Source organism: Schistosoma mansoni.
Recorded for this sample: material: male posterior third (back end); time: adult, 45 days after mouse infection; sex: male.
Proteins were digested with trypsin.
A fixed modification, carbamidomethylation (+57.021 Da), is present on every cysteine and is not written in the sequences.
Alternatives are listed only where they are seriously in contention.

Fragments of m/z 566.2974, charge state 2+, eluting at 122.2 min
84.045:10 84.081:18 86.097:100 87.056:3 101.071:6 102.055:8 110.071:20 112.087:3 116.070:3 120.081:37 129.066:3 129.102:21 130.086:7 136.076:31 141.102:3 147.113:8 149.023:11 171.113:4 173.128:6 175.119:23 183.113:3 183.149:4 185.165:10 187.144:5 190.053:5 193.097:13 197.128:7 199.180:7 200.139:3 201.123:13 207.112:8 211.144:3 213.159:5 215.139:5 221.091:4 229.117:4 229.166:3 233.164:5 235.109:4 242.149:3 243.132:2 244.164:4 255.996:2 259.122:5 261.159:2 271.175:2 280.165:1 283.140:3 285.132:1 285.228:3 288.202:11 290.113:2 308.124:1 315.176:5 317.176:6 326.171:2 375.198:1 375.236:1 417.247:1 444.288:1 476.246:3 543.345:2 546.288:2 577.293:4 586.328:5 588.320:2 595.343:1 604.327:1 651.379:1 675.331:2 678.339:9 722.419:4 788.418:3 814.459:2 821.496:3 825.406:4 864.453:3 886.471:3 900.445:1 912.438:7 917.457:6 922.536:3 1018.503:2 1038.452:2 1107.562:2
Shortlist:
- ITELEEELR, confident
Elemental formula: C48H82N12O19
Theoretical neutral mass: 1130.5819 Da
Precursor error: -1.5 ppm
Cleavages seen: 8 of 8
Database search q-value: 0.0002
Order taken from the database: none
Peak annotations:
175.119	y_1+
288.202	y_2+
417.247	y_3+
546.288	y_4+
675.331	y_5+
788.418	y_6+
917.457	y_7+
1018.503	y_8+
215.139	b_2+
271.175	y_2-NH3+
197.128	b_2-H2O+
326.171	b_3-H2O+
187.144	a_2+
84.045	E-H2O immonium
86.097	L/I immonium
102.055	E immonium
112.087	R-NH3 immonium